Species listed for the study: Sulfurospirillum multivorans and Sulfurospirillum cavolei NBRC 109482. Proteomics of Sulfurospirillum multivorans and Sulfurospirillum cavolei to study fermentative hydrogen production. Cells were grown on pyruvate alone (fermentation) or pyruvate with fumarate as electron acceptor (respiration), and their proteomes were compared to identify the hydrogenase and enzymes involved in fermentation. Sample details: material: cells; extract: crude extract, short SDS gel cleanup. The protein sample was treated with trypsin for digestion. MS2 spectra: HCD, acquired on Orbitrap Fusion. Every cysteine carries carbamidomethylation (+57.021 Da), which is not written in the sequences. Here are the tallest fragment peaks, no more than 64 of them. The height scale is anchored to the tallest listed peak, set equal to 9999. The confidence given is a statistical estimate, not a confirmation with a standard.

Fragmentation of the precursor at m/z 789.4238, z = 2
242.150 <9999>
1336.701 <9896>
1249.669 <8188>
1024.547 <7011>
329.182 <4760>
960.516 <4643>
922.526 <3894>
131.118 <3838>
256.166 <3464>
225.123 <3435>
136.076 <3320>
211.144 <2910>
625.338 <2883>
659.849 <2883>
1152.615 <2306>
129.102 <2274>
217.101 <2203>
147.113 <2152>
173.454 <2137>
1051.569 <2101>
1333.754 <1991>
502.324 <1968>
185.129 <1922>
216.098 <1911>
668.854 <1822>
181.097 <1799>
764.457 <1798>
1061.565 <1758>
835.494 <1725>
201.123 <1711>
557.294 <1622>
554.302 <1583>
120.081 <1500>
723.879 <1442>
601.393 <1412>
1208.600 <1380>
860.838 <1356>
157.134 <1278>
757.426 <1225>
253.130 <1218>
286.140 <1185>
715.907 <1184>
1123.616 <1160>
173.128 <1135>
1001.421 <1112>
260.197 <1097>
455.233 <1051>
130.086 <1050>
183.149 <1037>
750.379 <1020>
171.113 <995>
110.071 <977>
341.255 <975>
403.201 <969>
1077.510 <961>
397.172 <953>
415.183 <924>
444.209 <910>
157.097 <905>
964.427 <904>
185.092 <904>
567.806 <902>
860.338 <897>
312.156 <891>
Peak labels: y1 +K at 147.11; y2 +L at 260.20; y4 +EL at 502.32; y5 +V at 601.39; y6 +Y at 764.46; y7 +A at 835.49; y8 +S at 922.53; y9 +E at 1051.57; y10 +T at 1152.62; y11 +P at 1249.67; y11 2+ at 625.34; y12 +S at 1336.70; y12 2+ at 668.85; b2 +IQ at 242.15; b3 +S at 329.18; y1-H2O at 129.10; y1-NH3 at 130.09; y10-H2O 2+ at 567.81; y12-H2O 2+ at 659.85; y13-H2O 2+ at 723.88; b2-NH3 at 225.12; b3-NH3 at 312.16; internal SP-CO at 157.10; internal SP at 185.09; internal QS at 216.10; internal SPT at 286.14; internal SPTE at 415.18; immonium Y at 136.08
Call: IQSPTESAYVELLK (99%)
Modified residues: none
Mass error: -1.1 ppm
Intensity explained: 55%
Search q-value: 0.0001
Organism: Sulfurospirillum multivorans
Observed mass: 1576.833 Da
Residues the ladder does not order: I1-Q2, E11-L12